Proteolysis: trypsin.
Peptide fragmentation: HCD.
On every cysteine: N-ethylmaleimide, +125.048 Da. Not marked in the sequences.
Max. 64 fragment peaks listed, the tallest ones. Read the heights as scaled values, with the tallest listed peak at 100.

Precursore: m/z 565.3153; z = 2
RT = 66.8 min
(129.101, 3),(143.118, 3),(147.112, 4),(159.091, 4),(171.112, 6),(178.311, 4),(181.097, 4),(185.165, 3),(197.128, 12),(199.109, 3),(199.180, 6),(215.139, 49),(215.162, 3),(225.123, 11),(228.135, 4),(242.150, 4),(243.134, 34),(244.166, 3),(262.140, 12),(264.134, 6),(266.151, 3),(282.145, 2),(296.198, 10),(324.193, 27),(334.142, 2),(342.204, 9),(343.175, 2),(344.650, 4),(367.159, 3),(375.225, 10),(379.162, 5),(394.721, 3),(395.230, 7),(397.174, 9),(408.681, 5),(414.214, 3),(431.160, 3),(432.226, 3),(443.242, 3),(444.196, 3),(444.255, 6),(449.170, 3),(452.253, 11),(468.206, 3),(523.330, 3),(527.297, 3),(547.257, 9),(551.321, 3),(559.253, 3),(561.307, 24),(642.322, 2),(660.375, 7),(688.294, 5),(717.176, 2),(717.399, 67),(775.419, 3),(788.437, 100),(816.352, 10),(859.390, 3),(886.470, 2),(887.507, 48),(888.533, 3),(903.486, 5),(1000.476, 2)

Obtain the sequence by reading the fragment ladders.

Neutral precursor mass: 1128.616 Da, from m/z 565.3153 at charge 2+.

y ladder, starting at 19.018 for water plus a proton, read from the C-terminus:
y1 147.112: +128.094 = K
y2 262.140: +115.028 = D
y3 375.225: +113.085 = L/I
y4 561.307: +186.082 = W
y5 660.375: +99.068 = V
y6 717.399: +57.024 = G
y7 788.437: +71.038 = A
y8 887.507: +99.070 = V
Whole peptide (MH+) minus the last y ion: 242.12 = tentatively E + L/I, or N + Q, order unknown

For the b series, read from the N-terminus and start from a proton (1.007):
b2 243.134: +242.127 = tentatively E + L/I, or K + N, order unknown
b3 342.204: +99.070 = V

Partial sequence: (242.127 Da)VAGVWLDK. Any L could be I.

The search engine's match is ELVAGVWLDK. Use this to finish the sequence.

The gap of 242.127 is EL, calculated 242.127.
Peptide mass: 1128.618 Da (calculated).

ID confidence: secure, 99%
Assigned peaks: y(1)-18 129.10; int. VA-28 143.12; y(1) 147.11; W immonium 159.09; int. VA 171.11; a(2) 215.14; b(2)-18 225.12; int. VAG 228.14; b(2) 243.13; y(2) 262.14; b(3)-18 324.19; b(3) 342.20; y(3) 375.23; y(7)^2 394.72; b(4)-18 395.23; int. AGVW 414.21; y(8)^2 444.26; b(5)-18 452.25; b(6)-18 551.32; y(4) 561.31; y(5) 660.38; y(6) 717.40; y(7) 788.44; y(8) 887.51